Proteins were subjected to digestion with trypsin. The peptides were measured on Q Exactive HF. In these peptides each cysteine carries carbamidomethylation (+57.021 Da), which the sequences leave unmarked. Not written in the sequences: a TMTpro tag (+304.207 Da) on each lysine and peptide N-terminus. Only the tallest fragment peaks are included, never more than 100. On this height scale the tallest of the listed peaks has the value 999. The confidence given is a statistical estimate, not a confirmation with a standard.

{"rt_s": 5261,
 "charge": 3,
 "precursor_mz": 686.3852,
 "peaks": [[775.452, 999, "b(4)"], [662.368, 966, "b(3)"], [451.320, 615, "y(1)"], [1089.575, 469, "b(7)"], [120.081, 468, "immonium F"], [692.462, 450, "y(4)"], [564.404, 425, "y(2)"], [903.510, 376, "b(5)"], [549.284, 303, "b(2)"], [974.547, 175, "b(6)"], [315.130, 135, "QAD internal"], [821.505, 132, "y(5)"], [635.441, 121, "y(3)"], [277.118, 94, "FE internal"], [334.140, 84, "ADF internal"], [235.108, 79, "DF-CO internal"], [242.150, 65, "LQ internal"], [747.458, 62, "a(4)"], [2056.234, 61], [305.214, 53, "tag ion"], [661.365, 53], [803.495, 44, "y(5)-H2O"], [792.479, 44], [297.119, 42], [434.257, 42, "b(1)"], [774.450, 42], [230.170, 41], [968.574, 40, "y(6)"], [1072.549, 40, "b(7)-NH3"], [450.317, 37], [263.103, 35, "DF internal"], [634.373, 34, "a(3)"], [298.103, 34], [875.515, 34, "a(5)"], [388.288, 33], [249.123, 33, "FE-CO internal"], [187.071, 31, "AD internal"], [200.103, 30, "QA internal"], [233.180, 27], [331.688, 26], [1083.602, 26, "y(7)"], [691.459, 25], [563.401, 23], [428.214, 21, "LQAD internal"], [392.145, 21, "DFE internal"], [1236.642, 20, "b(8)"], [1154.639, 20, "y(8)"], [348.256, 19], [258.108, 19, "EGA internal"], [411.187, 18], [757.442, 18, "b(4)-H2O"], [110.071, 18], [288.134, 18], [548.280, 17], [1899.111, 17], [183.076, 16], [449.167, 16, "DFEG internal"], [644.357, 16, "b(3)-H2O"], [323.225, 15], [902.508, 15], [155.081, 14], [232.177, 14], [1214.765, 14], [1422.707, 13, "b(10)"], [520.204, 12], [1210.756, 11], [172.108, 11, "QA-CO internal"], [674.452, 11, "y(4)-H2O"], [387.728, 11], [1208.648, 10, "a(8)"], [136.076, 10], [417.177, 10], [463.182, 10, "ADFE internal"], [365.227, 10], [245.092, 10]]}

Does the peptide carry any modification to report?
No, none.

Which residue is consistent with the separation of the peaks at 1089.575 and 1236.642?
Spacing 147.067 -> phenylalanine (F), residue mass 147.068.

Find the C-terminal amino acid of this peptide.
Lysine (K).

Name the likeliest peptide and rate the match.
* EDLLQADFEGALK (confident)

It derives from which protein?
RAB GTPase activating protein 1-like (Rabgap1l, A0A8I6AXS5), residues 741 to 753.

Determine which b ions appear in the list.
b1, b2, b3, b4, b5, b6, b7, b8 and b10.